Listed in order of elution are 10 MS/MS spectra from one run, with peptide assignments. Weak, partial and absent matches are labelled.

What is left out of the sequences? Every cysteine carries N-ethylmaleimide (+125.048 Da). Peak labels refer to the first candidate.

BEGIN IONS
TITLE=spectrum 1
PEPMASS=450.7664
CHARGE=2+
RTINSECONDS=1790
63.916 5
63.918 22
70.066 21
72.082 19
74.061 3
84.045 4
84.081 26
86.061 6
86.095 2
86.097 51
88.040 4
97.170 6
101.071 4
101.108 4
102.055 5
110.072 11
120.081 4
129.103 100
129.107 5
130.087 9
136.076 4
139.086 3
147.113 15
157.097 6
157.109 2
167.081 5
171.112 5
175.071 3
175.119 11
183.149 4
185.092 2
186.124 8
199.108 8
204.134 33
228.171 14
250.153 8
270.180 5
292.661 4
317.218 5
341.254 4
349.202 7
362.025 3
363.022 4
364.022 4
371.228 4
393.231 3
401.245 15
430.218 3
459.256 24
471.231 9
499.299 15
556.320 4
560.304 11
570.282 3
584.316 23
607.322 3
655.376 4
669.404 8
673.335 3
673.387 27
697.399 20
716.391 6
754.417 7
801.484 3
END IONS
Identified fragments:
84.045 E-H2O immonium
84.081 K-NH3 immonium
86.097 L/I immonium
101.108 K immonium
102.055 E immonium
129.103 y(1)-H2O+
130.087 y(1)-NH3+
147.113 y(1)+
186.124 y(2)-H2O+
204.134 y(2)+
292.661 b(5)++
317.218 y(3)+
349.202 b(6)++
471.231 b(4)+
556.320 a(5)+
584.316 b(5)+
655.376 y(6)-H2O+
669.404 a(6)+
673.387 y(6)+
697.399 b(6)+
754.417 b(7)+
Putative peptide: RAENIIGK (confidence 75%)

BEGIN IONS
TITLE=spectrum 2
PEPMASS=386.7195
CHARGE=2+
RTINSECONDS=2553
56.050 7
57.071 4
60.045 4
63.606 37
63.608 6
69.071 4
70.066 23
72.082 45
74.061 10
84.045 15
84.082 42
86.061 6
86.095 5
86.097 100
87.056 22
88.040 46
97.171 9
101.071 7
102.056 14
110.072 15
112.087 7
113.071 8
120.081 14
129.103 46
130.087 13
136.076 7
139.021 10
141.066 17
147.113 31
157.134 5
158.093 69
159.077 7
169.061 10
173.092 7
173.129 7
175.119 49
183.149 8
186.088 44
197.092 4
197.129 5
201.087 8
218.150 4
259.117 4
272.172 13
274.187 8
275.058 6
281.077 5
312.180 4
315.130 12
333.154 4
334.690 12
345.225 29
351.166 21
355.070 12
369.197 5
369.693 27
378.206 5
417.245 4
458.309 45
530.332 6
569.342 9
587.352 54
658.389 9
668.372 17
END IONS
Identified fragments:
72.082 V immonium
84.045 E-H2O immonium
86.097 L/I immonium
87.056 a(1)+
102.056 E immonium
112.087 R-NH3 immonium
158.093 a(2)+
169.061 b(2)-NH3+
173.092 internal-AE-CO
175.119 y(1)+
186.088 b(2)+
201.087 internal-AE
274.187 y(2)+
315.130 b(3)+
345.225 y(3)+
378.206 parent-NH3++
458.309 y(4)+
569.342 y(5)-H2O+
587.352 y(5)+
658.389 y(6)+
Putative peptide: NAELAVR (confidence 95%)
Mods: none
Formula: C32H57N11O11
Precursor error: +0.7 ppm
Share of listed intensity explained: 50%

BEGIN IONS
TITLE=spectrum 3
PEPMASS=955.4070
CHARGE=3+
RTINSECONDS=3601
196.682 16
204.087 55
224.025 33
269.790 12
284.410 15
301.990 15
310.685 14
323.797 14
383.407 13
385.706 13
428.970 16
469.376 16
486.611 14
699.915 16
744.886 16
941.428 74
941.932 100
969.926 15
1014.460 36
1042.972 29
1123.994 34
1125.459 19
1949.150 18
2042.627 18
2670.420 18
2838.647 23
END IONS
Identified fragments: nothing assigned
Putative peptide: no peptide assigned

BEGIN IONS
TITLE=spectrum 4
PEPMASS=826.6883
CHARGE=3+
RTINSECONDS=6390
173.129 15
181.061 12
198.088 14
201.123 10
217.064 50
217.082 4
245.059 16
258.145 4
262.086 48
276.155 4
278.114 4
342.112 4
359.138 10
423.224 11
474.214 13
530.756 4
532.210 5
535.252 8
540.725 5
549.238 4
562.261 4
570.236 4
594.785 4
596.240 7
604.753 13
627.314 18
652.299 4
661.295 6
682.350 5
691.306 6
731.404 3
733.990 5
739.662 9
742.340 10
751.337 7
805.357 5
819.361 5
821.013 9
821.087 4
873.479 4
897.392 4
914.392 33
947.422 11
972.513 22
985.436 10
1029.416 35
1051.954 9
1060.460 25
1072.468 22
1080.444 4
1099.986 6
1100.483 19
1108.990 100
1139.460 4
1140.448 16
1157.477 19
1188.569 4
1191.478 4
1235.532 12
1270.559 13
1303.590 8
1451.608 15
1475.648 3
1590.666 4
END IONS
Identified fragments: nothing assigned
Putative peptide: not identified

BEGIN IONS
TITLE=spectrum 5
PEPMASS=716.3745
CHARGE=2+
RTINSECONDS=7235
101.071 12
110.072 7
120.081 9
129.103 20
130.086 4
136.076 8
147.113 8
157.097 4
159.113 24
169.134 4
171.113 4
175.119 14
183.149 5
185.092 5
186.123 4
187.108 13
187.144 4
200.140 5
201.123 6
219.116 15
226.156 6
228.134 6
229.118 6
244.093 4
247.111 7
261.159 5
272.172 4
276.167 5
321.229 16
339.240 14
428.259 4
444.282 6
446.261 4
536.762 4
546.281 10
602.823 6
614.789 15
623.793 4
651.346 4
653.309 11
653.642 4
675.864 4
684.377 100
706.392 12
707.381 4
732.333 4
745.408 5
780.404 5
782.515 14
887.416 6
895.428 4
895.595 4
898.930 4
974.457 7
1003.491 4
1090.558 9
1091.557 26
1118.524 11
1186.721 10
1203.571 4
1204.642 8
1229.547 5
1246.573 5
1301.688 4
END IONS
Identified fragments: nothing assigned
Putative peptide: no peptide assigned
Part of the spectrum fits: SVQDEEDALEGLK, charge 2, m/z 716.84; its peaks: y(1)+ 147.113, b(2)+ 187.108, y(4)+ 446.261, y(7)+ 745.408, y(9)+ 1003.491, y(10)+ 1118.524, y(11)+ 1246.573

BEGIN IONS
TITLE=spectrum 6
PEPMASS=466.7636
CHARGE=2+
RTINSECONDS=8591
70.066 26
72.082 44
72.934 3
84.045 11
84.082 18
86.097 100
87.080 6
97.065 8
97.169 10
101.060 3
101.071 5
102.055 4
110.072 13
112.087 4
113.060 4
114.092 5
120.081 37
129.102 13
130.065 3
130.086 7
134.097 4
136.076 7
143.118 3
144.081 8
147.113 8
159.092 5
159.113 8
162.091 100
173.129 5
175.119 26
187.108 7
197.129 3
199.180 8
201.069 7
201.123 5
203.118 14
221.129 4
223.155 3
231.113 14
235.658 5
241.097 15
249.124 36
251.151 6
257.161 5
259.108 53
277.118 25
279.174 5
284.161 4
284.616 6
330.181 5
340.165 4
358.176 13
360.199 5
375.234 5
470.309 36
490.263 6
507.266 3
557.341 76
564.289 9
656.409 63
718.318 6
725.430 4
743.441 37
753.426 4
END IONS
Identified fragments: nothing assigned
Putative peptide: unknown

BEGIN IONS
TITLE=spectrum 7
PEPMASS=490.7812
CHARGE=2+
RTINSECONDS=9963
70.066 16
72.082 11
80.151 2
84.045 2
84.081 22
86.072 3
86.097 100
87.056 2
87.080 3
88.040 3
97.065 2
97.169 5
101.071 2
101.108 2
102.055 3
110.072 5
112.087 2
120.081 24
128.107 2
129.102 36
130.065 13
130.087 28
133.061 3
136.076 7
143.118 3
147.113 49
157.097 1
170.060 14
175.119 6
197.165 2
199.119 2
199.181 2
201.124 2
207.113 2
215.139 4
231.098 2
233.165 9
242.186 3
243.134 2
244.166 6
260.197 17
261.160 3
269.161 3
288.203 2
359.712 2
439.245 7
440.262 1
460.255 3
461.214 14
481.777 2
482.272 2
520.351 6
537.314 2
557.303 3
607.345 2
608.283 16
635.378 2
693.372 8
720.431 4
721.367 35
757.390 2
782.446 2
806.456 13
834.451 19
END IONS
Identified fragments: nothing assigned
Putative peptide: unidentified

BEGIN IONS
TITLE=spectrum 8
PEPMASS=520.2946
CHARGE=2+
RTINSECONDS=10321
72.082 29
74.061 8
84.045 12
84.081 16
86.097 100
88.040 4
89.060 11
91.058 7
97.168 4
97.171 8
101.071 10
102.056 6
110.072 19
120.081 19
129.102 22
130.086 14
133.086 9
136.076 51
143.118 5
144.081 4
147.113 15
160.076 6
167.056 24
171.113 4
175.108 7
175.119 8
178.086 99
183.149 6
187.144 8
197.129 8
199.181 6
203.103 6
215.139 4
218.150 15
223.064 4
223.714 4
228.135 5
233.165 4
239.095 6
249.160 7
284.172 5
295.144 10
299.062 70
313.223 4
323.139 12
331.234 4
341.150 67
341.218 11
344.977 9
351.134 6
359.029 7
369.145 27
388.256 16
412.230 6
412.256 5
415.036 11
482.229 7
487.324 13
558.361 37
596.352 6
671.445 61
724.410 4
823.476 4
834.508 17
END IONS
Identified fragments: nothing assigned
Putative peptide: none found

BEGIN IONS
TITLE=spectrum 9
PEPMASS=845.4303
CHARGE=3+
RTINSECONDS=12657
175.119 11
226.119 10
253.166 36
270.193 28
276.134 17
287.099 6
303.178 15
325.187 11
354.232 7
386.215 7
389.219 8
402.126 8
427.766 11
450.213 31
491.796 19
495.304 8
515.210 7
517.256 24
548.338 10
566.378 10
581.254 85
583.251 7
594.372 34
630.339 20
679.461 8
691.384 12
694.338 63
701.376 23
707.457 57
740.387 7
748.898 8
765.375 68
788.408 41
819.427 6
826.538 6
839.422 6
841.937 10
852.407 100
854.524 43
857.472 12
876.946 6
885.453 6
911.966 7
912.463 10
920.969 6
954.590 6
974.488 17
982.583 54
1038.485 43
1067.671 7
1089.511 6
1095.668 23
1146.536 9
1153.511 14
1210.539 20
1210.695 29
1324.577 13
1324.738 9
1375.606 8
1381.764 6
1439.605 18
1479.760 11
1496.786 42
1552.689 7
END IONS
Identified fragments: nothing assigned
Putative peptide: no peptide assigned

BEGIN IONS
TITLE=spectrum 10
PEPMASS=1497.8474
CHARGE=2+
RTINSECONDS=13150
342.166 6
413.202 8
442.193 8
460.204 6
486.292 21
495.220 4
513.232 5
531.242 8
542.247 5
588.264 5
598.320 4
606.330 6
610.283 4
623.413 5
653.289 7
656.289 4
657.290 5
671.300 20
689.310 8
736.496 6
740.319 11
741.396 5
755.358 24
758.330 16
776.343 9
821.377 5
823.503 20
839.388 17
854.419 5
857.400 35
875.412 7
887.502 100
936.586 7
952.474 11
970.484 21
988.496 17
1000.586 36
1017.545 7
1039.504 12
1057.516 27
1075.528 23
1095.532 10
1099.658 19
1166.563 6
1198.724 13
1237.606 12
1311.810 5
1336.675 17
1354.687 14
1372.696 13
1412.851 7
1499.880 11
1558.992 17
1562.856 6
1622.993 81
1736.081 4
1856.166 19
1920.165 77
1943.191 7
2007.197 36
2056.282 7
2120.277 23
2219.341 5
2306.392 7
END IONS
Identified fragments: nothing assigned
Putative peptide: unknown

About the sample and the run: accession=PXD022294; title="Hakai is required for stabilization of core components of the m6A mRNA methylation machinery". Source organism: Drosophila melanogaster. Sample details: strain: S2R+; material: cells; genotype: control knockdown (lacZ dsRNA). The digest was prepared with trypsin. Acquisition: HCD on Q Exactive Plus.